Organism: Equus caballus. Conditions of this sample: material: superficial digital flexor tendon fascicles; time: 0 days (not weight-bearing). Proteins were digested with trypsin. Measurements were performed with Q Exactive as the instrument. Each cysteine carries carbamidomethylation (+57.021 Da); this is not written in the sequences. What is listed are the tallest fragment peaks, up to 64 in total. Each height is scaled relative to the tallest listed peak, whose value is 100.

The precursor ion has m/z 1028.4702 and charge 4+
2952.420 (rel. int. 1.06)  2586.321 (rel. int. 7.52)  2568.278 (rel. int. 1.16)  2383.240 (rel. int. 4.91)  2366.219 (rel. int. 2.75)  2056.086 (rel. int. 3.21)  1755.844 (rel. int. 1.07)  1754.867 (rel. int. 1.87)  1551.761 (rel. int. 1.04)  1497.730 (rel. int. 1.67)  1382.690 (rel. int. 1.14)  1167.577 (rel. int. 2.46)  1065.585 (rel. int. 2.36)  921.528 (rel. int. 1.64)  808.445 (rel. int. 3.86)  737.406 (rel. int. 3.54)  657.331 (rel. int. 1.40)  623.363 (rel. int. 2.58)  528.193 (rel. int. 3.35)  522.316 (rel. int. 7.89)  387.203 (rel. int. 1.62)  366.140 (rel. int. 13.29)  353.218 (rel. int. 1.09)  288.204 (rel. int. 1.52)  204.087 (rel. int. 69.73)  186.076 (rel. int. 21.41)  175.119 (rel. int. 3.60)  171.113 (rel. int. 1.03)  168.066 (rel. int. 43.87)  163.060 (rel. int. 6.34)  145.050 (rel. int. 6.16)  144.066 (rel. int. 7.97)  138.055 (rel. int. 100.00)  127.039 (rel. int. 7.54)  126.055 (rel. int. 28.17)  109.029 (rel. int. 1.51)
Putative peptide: LGLSFNSISAVDNGSLANTPHLR, glycosylated (about 1728 Da of glycan, composition uncertain)
Match confidence: highly likely
Measured neutral mass: 4109.852 Da
Assigned peaks:
mz,ion
138.055,HexNAc fragment
144.066,HexNAc fragment
168.066,HexNAc-2H2O
171.113,b2
175.119,y1
186.076,HexNAc-H2O
204.087,HexNAc
288.204,y2
353.218,b4-H2O
366.140,HexHexNAc
522.316,y4
528.193,Hex2HexNAc
623.363,y5
737.406,y6
808.445,y7
921.528,y8
1065.585,y10
2383.240,Y0
2586.321,Y1